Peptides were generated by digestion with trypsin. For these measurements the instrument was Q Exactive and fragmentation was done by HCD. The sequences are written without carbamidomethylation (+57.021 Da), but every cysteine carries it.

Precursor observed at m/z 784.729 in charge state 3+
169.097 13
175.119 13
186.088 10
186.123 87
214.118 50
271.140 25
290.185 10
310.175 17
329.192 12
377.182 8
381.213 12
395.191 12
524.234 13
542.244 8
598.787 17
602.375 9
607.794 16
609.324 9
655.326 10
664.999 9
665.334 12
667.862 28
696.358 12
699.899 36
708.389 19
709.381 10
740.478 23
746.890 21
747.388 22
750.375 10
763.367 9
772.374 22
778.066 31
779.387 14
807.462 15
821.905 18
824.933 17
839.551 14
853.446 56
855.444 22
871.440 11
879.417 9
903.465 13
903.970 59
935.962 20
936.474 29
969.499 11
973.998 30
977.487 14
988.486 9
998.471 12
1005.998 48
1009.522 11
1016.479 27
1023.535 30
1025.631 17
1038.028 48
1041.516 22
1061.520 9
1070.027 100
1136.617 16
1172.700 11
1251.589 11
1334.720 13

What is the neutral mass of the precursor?
The calculation (m/z − 1.00728) × 3 returns 2351.165 Da.

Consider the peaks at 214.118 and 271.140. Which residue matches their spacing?
The match is glycine (G): gap 57.022, residue mass 57.021.

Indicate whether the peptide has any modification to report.
Yes. Reportable: oxidation on M6.

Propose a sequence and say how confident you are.
NVGAGM(ox)TGGVTFLLDEGDRVTAR, probability 90%

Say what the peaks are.
175.119 [y1], 602.375 [y5], 903.465 [y8], 746.890 [y13++], 824.933 [y15++], 853.446 [y16++], 903.970 [y17++], 977.487 [y18++], 1005.998 [y19++], 1041.516 [y20++], 1070.027 [y21++], 214.118 [b2], 271.140 [b3], 329.192 [y3-H2O], 973.998 [y19-CH4SO++], 1009.522 [y20-CH4SO++], 1038.028 [y21-CH4SO++], 1061.520 [y21-NH3++], 186.123 [a2], 186.088 [internal GAG], 747.388 [y13++ isotope]

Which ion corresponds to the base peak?
What appears at m/z 1070.027 is y21++, namely the last 21 residues (GAGMTGGVTFLLDEGDRVTAR), charge 2+.

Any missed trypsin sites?
n = 1; after R19.

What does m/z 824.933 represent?
At m/z 824.933 the ion is y15++, which denotes the last 15 residues (GVTFLLDEGDRVTAR), charge 2+.